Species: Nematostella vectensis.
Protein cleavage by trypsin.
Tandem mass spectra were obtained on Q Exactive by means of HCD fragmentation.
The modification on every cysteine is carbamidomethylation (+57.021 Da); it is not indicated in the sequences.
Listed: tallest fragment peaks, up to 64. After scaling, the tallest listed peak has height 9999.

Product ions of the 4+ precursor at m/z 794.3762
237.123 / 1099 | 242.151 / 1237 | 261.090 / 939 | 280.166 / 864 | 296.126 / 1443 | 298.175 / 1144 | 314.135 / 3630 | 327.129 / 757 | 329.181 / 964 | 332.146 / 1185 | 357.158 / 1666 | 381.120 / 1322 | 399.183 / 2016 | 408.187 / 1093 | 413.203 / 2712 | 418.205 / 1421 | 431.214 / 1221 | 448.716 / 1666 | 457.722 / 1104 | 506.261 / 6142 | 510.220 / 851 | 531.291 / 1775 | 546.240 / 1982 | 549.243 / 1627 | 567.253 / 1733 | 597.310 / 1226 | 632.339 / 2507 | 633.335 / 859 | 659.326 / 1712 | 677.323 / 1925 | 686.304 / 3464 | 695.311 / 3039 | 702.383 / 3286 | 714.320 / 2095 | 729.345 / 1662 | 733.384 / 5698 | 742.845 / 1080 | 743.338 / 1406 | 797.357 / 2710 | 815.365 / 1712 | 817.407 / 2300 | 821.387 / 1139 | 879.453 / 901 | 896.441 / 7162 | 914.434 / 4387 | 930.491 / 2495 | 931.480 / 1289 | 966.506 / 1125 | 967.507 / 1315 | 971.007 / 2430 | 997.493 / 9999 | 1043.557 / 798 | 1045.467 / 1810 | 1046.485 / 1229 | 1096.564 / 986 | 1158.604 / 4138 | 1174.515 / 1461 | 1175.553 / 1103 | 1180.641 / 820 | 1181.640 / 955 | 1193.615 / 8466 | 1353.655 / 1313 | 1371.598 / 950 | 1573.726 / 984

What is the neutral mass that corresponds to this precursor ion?
The value is 3173.476 Da, the product of (m/z − 1.00728) and 4.

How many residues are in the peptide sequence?
It has 27 residues.

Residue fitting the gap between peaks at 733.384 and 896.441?
A difference of 163.057 is observed; it matches tyrosine (Y), residue mass 163.063.

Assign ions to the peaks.
418.205 [y3], 531.291 [y4], 632.339 [y5], 733.384 [y6], 896.441 [y7], 997.493 [y8], 1096.564 [y9], 1193.615 [y10], 597.310 [y10++], 1353.655 [y11], 677.323 [y11++], 1573.726 [y13], 567.253 [b5], 714.320 [b6], 815.365 [b7], 408.187 [b7++], 914.434 [b8], 457.722 [b8++], 1045.467 [b9], 1174.515 [b10], 695.311 [b12++], 549.243 [b5-H2O], 797.357 [b7-H2O], 399.183 [b7-H2O++], 448.716 [b8-H2O++], 1371.598 [b12-H2O], 686.304 [b12-H2O++], 742.845 [b13-H2O++], 743.338 [b13-NH3++], 821.387 [b15-NH3++], 261.090 [internal ME], 280.166 [internal PVT-H2O], 298.175 [internal PVT], 329.181 [internal NTL], 357.158 [internal CPV], 381.120 [internal GYC]

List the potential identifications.
  HENSVFTVMENTLVGYCPVTYTTLNER (confidence 0.99)

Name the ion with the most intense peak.
Peak m/z 997.493 -> y8: the last 8 residues (TYTTLNER), charge 1+.

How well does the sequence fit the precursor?
The theoretical value, m/z 794.3772, yields a relative error of -1.3 ppm.

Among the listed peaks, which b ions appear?
b5, b6, b7, b8, b9, b10 and b12.